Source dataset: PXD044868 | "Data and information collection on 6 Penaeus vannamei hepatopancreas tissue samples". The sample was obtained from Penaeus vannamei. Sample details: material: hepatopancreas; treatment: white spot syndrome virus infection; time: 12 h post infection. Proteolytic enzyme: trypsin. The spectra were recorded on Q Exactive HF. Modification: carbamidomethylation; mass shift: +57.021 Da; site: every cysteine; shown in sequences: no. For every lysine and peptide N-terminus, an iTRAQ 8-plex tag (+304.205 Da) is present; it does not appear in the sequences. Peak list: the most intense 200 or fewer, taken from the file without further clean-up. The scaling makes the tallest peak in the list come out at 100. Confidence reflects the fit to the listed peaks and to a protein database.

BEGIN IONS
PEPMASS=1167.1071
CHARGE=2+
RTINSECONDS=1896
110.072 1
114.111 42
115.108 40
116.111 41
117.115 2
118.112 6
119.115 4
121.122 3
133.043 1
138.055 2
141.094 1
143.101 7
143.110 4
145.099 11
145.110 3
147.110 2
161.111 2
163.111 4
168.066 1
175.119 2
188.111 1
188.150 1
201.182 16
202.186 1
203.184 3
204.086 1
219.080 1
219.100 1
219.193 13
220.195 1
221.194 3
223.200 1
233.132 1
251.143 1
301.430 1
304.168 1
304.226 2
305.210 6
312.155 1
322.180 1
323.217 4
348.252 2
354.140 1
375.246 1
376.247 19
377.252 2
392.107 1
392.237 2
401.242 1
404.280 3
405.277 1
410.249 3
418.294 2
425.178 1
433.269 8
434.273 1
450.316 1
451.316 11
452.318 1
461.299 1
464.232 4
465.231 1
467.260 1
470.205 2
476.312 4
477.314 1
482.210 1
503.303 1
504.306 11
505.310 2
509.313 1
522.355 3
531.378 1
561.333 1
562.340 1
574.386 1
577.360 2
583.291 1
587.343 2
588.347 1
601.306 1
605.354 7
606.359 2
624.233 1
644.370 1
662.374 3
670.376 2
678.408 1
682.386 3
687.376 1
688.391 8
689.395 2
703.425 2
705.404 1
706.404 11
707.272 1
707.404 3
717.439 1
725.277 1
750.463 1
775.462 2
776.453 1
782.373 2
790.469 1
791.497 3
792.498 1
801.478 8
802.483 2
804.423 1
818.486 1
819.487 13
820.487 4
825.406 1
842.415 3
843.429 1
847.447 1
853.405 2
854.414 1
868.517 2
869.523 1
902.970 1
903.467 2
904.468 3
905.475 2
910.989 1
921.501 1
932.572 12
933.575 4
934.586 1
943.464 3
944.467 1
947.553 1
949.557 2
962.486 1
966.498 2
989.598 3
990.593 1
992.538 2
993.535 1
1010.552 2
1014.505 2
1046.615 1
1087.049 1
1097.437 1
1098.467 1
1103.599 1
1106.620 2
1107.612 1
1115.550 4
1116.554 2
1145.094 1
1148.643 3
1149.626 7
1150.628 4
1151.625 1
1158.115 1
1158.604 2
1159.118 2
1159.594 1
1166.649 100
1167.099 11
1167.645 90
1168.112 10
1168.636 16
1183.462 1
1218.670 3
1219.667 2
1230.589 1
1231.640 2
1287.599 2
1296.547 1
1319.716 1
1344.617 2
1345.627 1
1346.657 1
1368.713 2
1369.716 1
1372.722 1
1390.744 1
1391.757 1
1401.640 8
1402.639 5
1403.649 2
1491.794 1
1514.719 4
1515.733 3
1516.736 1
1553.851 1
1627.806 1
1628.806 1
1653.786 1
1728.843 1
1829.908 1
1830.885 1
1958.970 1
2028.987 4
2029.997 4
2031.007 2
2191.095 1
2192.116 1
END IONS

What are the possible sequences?
- AGATTIIGGGDTATCCAK (near certain)

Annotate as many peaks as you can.
reporter 114.111
reporter 115.108
reporter 116.111
reporter 117.115
reporter 118.112
reporter 119.115
reporter 121.122
Imm-C(cam) 133.043
whole tag 305.210
a1 348.252
b1 376.247
b1 isotope 377.252
internal-CCA 392.107
a2 405.277
b2 433.269
b2 isotope 434.273
y1 451.316
y1 isotope 452.318
a3 476.312
a3 isotope 477.314
b3 504.306
b3 isotope 505.310
y2 522.355
a4 577.360
b4-H2O 587.343
b4-H2O isotope 588.347
b4 605.354
b4 isotope 606.359
a5 678.408
y3 682.386
b5-H2O 688.391
b5-H2O isotope 689.395
b5 706.404
b5 isotope 707.404
a6 791.497
a6 isotope 792.498
b6-H2O 801.478
b6-H2O isotope 802.483
b6 819.487
b6 isotope 820.487
y4 842.415
b7 932.572
b7 isotope 933.575
b7 2nd isotope 934.586
y5 943.464
y5 isotope 944.467
b8 989.598
b8 isotope 990.593
y6 1014.505
b9 1046.615
y7 1115.550
y7 isotope 1116.554
parent-NH3++ 1158.604
parent++ 1167.099
b11 1218.670
b11 isotope 1219.667
y8 1230.589
y9 1287.599
b12 1319.716
y10 1344.617
y10 isotope 1345.627
b13-H2O 1372.722
b13 1390.744
b13 isotope 1391.757
y11 1401.640
y11 isotope 1402.639
y11 2nd isotope 1403.649
b14 1491.794
y12 1514.719
y12 isotope 1515.733
y12 2nd isotope 1516.736
y13 1627.806
y13 isotope 1628.806
y14 1728.843
y15 1829.908

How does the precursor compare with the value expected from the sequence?
Error in ppm: +0.9 (calculated m/z 1167.1061).